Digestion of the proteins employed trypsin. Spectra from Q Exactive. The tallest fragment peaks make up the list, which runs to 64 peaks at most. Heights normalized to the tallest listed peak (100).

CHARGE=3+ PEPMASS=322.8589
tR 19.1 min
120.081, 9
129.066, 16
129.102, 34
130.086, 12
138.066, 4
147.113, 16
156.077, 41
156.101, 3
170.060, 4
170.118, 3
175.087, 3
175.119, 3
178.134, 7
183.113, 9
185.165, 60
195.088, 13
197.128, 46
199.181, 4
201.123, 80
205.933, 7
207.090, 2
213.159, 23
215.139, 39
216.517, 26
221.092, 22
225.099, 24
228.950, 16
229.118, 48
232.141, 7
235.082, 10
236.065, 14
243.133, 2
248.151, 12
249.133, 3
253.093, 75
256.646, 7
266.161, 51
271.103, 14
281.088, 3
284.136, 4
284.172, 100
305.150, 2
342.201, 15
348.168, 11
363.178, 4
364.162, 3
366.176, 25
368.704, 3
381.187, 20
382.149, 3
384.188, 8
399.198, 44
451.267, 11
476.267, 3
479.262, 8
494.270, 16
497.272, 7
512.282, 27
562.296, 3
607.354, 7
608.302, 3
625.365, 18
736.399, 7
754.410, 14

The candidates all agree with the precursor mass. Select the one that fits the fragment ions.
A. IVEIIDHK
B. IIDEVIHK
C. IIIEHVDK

IVEIIDHK, candidate A.

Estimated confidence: 0.99
Fragment matches:
y1-H2O+: 129.102
y1-NH3+: 130.086
y1+: 147.113
a2+: 185.165
b2+: 213.159
y4++: 256.646
y2-H2O+: 266.161
y2+: 284.172
b3+: 342.201
internal-IDH: 366.176
y6-H2O++: 368.704
y3-H2O+: 381.187
y3+: 399.198
internal-IIDH: 479.262
y4-H2O+: 494.270
y4+: 512.282
y5-H2O+: 607.354
y5+: 625.365
y6-H2O+: 736.399
y6+: 754.410